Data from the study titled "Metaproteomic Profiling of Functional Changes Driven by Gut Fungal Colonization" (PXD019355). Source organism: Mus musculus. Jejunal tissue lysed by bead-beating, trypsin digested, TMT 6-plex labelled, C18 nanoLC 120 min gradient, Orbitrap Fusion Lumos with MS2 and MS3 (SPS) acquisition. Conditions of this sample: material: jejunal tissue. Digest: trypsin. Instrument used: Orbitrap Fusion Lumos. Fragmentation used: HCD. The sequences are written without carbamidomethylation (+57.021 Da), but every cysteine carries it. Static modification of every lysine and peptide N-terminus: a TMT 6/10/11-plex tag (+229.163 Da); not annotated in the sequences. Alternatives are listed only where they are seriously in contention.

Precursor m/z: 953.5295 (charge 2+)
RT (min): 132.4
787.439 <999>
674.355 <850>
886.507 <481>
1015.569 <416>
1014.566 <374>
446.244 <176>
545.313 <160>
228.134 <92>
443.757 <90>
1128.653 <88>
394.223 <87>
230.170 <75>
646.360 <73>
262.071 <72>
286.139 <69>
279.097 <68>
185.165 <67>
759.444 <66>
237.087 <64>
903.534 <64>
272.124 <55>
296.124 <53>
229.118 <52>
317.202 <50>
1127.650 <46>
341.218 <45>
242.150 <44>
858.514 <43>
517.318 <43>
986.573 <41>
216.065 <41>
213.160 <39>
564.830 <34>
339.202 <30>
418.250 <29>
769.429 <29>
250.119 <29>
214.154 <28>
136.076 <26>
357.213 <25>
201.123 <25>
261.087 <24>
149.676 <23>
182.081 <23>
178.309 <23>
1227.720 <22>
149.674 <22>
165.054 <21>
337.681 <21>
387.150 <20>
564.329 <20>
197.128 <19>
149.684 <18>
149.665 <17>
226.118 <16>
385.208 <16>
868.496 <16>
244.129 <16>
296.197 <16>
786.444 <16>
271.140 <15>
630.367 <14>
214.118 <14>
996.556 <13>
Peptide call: SEVELVQLVIDGVNY
ID confidence: 0.45
Close rivals: SEVELVQIVIDGVNY - 0.45
Observed mass: 1905.044 Da
Ions assigned for the leading candidate: imm(Y) 136.076 | y1 182.081 | internal LV-CO 185.165 | internal EV-CO 201.123 | internal LV 213.160 | internal VN 214.118 | internal QL-CO 214.154 | internal VQ 228.134 | internal EV 229.118 | intact tag 230.170 | internal QL 242.150 | internal GVN 271.140 | internal DGV 272.124 | y2-NH3 279.097 | internal IDG 286.139 | y2 296.124 | b1 317.202 | internal LVQ 341.218 | internal VIDG 385.208 | a2 418.250 | b2 446.244 | a3 517.318 | b3 545.313 | a4 646.360 | b4 674.355 | a5 759.444 | b5-H2O 769.429 | b5 787.439 | a6 858.514 | b6-H2O 868.496 | b6 886.507 | a7 986.573 | b7-H2O 996.556 | b7 1014.566 | b7 isotope 1015.569 | b8 1127.650